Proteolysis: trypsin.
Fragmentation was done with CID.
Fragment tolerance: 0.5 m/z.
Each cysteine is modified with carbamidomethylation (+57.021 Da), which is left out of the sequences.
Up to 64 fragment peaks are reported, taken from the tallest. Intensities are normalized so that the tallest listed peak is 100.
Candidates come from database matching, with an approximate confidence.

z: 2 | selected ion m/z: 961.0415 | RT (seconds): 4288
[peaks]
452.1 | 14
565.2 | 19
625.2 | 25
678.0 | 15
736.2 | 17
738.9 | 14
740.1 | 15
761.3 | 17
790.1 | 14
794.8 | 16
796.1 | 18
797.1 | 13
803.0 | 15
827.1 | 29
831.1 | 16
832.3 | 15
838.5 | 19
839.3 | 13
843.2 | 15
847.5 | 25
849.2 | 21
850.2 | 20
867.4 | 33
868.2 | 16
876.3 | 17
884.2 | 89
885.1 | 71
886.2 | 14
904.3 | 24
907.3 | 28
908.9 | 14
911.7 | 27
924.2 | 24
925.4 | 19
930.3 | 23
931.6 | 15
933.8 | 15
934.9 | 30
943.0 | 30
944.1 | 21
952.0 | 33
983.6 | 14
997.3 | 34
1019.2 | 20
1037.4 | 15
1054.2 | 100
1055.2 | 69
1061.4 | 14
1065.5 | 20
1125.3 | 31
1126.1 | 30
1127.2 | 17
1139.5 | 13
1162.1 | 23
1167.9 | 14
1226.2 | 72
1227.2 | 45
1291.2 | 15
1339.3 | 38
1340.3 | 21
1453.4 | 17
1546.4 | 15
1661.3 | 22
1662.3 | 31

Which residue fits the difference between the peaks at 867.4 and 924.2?
Observed difference: 56.8. Matching residue: glycine (G). Residue mass: 57.0.

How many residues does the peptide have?
Number of residues: 18.

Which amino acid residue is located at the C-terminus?
Residue: lysine (K).

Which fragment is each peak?
625.2 is y5 | 740.1 is y6 +D | 827.1 is y7 +S | 884.2 is y8 +G | 997.3 is y9 +I | 1054.2 is y10 +G | 1125.3 is y11 +A | 1226.2 is y12 +T | 1339.3 is y13 +L | 847.5 is y16^2+ +QLL | 796.1 is b7 | 867.4 is b8 +A | 924.2 is b9 +G | 1037.4 is b10 +I | 1546.4 is b15 | 452.1 is b4-NH3 | 565.2 is b5-NH3 | 678.0 is b6-NH3 | 849.2 is b8-H2O | 907.3 is b9-NH3 | 1019.2 is b10-H2O | 952.0 is precursor-H2O^2+ | 1055.2 is y10 iso1 | 1227.2 is y12 iso1 | 1340.3 is y13 iso1

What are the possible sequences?
1. NLQLLLTAGIGSDHIDLK	0.99

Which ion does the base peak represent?
For m/z 1054.2, the assignment is y10: the last 10 residues (GIGSDHIDLK), charge 1+.

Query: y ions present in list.
y5, y6, y7, y8, y9, y10, y11, y12, y13 and y16.